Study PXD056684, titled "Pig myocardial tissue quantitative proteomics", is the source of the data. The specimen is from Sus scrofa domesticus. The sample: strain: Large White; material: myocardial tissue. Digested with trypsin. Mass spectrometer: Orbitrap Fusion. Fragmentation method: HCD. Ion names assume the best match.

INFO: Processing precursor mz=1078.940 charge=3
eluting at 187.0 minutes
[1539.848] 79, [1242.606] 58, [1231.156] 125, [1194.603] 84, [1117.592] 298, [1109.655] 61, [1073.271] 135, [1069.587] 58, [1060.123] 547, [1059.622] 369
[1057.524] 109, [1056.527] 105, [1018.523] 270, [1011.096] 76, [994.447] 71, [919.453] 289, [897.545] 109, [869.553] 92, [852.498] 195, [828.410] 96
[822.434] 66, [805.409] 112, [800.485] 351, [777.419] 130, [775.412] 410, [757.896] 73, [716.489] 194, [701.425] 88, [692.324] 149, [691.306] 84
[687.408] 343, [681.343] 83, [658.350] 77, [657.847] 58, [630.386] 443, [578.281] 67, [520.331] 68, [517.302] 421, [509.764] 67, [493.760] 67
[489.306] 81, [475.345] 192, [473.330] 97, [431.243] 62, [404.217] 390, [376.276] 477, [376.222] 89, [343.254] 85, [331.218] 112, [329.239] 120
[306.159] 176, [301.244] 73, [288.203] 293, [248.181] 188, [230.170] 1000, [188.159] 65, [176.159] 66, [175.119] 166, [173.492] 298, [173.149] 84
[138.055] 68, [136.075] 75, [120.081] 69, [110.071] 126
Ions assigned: y1+ +K(tmt) (376.276), y2+ +V (475.345), y4+ +LQ (716.489), y15++ (1011.096), y16++ +P (1059.622), b1+ +(tmt)-T (331.218), b3+ +SC(cam) (578.281), b4+ +N (692.324), b5+ +L (805.409), b6+ +N (919.453), b7+ +V (1018.523), b8+ +V (1117.592), a5+ (777.419), parent-NH3+++ (1073.271), H immonium (110.071), F immonium (120.081), cleaved tag (230.170), y16++ isotope (1060.123)
Interpretation: (tmt)-TSC(cam)NLNVVPPHVEFLRPLTDLQVK(tmt) - 0.90
Modifications: a TMT 6/10/11-plex tag on the N-terminus, carbamidomethylation on C3 and a TMT 6/10/11-plex tag on K24
Theoretical neutral mass: 3233.8000 Da
Probable co-eluting peptide: (tmt)-NSSYFVEWIPNNVK(tmt) [z=2] - b2+ (431.243), b4+ (681.343), y5+ (800.485), b5+ (828.410), b7+ (1056.527), b8+ (1242.606)